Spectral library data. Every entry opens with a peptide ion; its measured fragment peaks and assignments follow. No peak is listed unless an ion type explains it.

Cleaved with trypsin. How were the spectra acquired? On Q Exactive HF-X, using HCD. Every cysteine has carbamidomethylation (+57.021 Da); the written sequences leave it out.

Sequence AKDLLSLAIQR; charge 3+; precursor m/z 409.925
mass:175.121 | abundance:21.0 | assignment:y1
mass:208.638 | abundance:5.9 | assignment:y3++
mass:286.155 | abundance:12.1 | assignment:y2-NH3
mass:303.182 | abundance:35.5 | assignment:y2
mass:400.263 | abundance:4.3 | assignment:a4
mass:416.267 | abundance:60.1 | assignment:y3
mass:428.257 | abundance:9.9 | assignment:b4
mass:487.305 | abundance:100.0 | assignment:y4
mass:541.340 | abundance:7.1 | assignment:b5
mass:600.391 | abundance:19.4 | assignment:y5
mass:610.365 | abundance:12.6 | assignment:b6-H2O
mass:628.374 | abundance:14.5 | assignment:b6
mass:687.423 | abundance:14.9 | assignment:y6
P(correct): 99%

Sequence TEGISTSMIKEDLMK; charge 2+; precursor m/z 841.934
mass:129.104 | abundance:26.5 | assignment:y1-H2O
mass:130.089 | abundance:15.9 | assignment:y1-NH3
mass:147.115 | abundance:37.3 | assignment:y1
mass:203.106 | abundance:31.2 | assignment:a2
mass:231.101 | abundance:48.6 | assignment:b2
mass:258.149 | abundance:9.9 | assignment:int GIS
mass:278.158 | abundance:21.5 | assignment:y2
mass:288.123 | abundance:100.0 | assignment:b3
mass:373.214 | abundance:41.9 | assignment:a4
mass:391.242 | abundance:17.4 | assignment:y3
mass:401.210 | abundance:17.3 | assignment:b4
mass:470.230 | abundance:8.0 | assignment:b5-H2O
mass:506.273 | abundance:10.2 | assignment:y4
mass:617.306 | abundance:7.6 | assignment:y5-H2O
mass:635.320 | abundance:15.0 | assignment:y5
mass:641.834 | abundance:26.0 | assignment:y11++
mass:698.370 | abundance:9.4 | assignment:y12++
mass:726.887 | abundance:42.5 | assignment:y13++
mass:763.417 | abundance:22.7 | assignment:y6
mass:791.408 | abundance:8.1 | assignment:y14++
mass:832.935 | abundance:12.9 | assignment:prec-H2O++
mass:833.421 | abundance:10.4 | assignment:prec-NH3++
mass:876.496 | abundance:16.3 | assignment:y7
mass:1007.535 | abundance:17.9 | assignment:y8
mass:1094.573 | abundance:27.7 | assignment:y9
mass:1195.627 | abundance:24.2 | assignment:y10
mass:1282.657 | abundance:81.1 | assignment:y11
mass:1292.609 | abundance:8.7 | assignment:b12
mass:1452.756 | abundance:17.6 | assignment:y13
P(correct): 99%

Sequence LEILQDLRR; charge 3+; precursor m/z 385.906
mass:101.073 | abundance:2.5 | assignment:immonium Q
mass:102.057 | abundance:4.5 | assignment:immonium E
mass:112.089 | abundance:3.4 | assignment:immonium R-NH3
mass:175.121 | abundance:27.1 | assignment:y1
mass:199.183 | abundance:14.3 | assignment:int IL-CO
mass:215.142 | abundance:46.2 | assignment:a2
mass:222.659 | abundance:19.8 | assignment:y3++
mass:227.179 | abundance:6.4 | assignment:int IL
mass:242.154 | abundance:2.8 | assignment:int LQ
mass:243.137 | abundance:25.3 | assignment:b2
mass:344.203 | abundance:9.2 | assignment:y5++
mass:400.746 | abundance:27.3 | assignment:y6++
mass:444.312 | abundance:7.1 | assignment:y3
mass:457.288 | abundance:100.0 | assignment:y7++
mass:512.806 | abundance:18.0 | assignment:y8-H2O++
mass:521.811 | abundance:66.0 | assignment:y8++
mass:542.310 | abundance:5.6 | assignment:y4-NH3
mass:670.367 | abundance:9.3 | assignment:y5-NH3
mass:687.398 | abundance:2.6 | assignment:y5
mass:783.462 | abundance:4.3 | assignment:y6-NH3
P(correct): 99%

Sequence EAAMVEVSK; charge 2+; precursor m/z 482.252
mass:102.057 | abundance:14.6 | assignment:a1
mass:104.055 | abundance:17.5 | assignment:immonium M
mass:115.088 | abundance:2.7 | assignment:int AA-CO
mass:129.104 | abundance:18.0 | assignment:y1-H2O
mass:130.088 | abundance:8.6 | assignment:y1-NH3
mass:143.083 | abundance:2.7 | assignment:int AA
mass:147.115 | abundance:20.4 | assignment:y1
mass:173.095 | abundance:33.2 | assignment:a2
mass:175.093 | abundance:19.8 | assignment:int AM-CO
mass:183.079 | abundance:23.0 | assignment:b2-H2O
mass:187.110 | abundance:2.5 | assignment:int VS
mass:201.091 | abundance:18.0 | assignment:b2
mass:201.126 | abundance:30.9 | assignment:int VE-CO
mass:203.089 | abundance:12.2 | assignment:int AM
mass:203.124 | abundance:8.9 | assignment:int MV-CO
mass:216.138 | abundance:8.9 | assignment:y2-H2O
mass:229.122 | abundance:26.6 | assignment:int VE
mass:231.120 | abundance:5.1 | assignment:int MV
mass:234.148 | abundance:48.3 | assignment:y2
mass:254.117 | abundance:14.1 | assignment:b3-H2O
mass:272.128 | abundance:7.5 | assignment:b3
mass:302.157 | abundance:3.5 | assignment:int AMV
mass:328.191 | abundance:5.1 | assignment:int VEV
mass:333.218 | abundance:31.9 | assignment:y3
mass:346.691 | abundance:7.0 | assignment:y6++
mass:360.164 | abundance:9.1 | assignment:int MVE
mass:385.160 | abundance:17.2 | assignment:b4-H2O
mass:415.223 | abundance:3.5 | assignment:int VEVS
mass:431.199 | abundance:9.6 | assignment:int AMVE
mass:444.252 | abundance:15.4 | assignment:y4-H2O
mass:459.233 | abundance:3.0 | assignment:int MVEV
mass:462.262 | abundance:54.9 | assignment:y4
mass:484.228 | abundance:5.1 | assignment:b5-H2O
mass:543.320 | abundance:3.5 | assignment:y5-H2O
mass:561.332 | abundance:100.0 | assignment:y5
mass:692.374 | abundance:42.2 | assignment:y6
mass:763.412 | abundance:35.2 | assignment:y7
mass:834.448 | abundance:5.0 | assignment:y8
P(correct): 99%

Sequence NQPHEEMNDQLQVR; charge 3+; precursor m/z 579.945
mass:101.073 | abundance:16.2 | assignment:immonium Q
mass:104.055 | abundance:13.5 | assignment:immonium M
mass:110.073 | abundance:13.7 | assignment:immonium H
mass:175.122 | abundance:45.2 | assignment:y1
mass:226.086 | abundance:39.7 | assignment:b2-NH3
mass:243.112 | abundance:38.6 | assignment:b2
mass:274.191 | abundance:30.2 | assignment:y2
mass:364.167 | abundance:10.8 | assignment:int PHE
mass:385.225 | abundance:12.4 | assignment:y3-NH3
mass:402.252 | abundance:82.0 | assignment:y3
mass:493.211 | abundance:17.4 | assignment:int PHEE
mass:515.338 | abundance:100.0 | assignment:y4
mass:626.370 | abundance:30.7 | assignment:y5-NH3
mass:643.397 | abundance:43.4 | assignment:y5
mass:699.837 | abundance:16.3 | assignment:y11++
mass:735.313 | abundance:18.9 | assignment:b6
mass:738.302 | abundance:9.6 | assignment:int PHEEMN
mass:739.851 | abundance:14.8 | assignment:y12-NH3++
mass:748.364 | abundance:31.5 | assignment:y12++
mass:758.428 | abundance:30.5 | assignment:y6
mass:866.350 | abundance:12.3 | assignment:b7
mass:872.470 | abundance:20.8 | assignment:y7
mass:1261.597 | abundance:12.4 | assignment:y10
P(correct): 99%